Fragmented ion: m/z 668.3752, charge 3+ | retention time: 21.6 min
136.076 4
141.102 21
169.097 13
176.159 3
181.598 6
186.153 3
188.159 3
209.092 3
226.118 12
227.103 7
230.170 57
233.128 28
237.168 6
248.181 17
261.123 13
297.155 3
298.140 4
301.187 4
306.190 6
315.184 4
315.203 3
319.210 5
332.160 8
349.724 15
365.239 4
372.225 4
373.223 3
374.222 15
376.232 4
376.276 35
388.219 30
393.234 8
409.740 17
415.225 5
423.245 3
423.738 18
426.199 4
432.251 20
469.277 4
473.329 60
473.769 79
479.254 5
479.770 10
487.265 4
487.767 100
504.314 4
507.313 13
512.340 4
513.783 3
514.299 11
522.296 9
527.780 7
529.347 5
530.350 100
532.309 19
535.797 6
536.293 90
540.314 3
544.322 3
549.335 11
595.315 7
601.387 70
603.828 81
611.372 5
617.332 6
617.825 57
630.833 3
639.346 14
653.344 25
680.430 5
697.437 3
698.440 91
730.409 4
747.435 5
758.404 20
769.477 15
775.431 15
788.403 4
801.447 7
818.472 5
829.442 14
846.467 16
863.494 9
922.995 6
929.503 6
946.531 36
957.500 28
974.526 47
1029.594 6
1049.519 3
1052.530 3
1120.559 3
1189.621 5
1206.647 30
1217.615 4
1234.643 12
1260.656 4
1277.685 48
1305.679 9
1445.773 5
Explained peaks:
376.276,y1
473.329,y2
237.168,y2²⁺
530.350,y3
601.387,y4
698.440,y5
349.724,y5²⁺
769.477,y6
1029.594,y8
393.234,b1
549.335,b2
775.431,b4
388.219,b4²⁺
846.467,b5
423.738,b5²⁺
974.526,b6
487.767,b6²⁺
536.293,b7²⁺
1234.643,b8
617.825,b8²⁺
1305.679,b9
653.344,b9²⁺
512.340,y3-H2O
532.309,b2-NH3
315.184,b3-NH3²⁺
758.404,b4-NH3
829.442,b5-NH3
415.225,b5-NH3²⁺
957.500,b6-NH3
479.254,b6-NH3²⁺
527.780,b7-NH3²⁺
1217.615,b8-NH3
365.239,a1
747.435,a4
818.472,a5
946.531,a6
1206.647,a8
1277.685,a9
141.102,int(AP-CO)
169.097,int(AP)
209.092,int(PE-H2O)
226.118,int(QP)
227.103,int(PE)
233.128,int(PY-CO)
261.123,int(PY)
297.155,int(AQP)
298.140,int(PEA)
332.160,int(PYA)
426.199,int(PEAQ)
136.076,imm(Y)
230.170,whole tag
ID: (tmt)-YRPEAQPYAPAGPK(tmt) [near certain, 99%]
Modifications: a TMT 6/10/11-plex tag on the N-terminus and a TMT 6/10/11-plex tag on K14
Error: -0.2 ppm
Protein match: Tight junction protein ZO-1 (Tjp1, A0A0G2K2P5)
Residues: 1170-1183
Organism: Rattus norvegicus

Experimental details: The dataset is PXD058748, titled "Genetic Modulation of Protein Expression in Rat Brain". The sample under study is from Rattus norvegicus. Sample details: material: whole brain. The proteins underwent trypsin digestion. The spectra come from Orbitrap Fusion, and fragmentation was by HCD.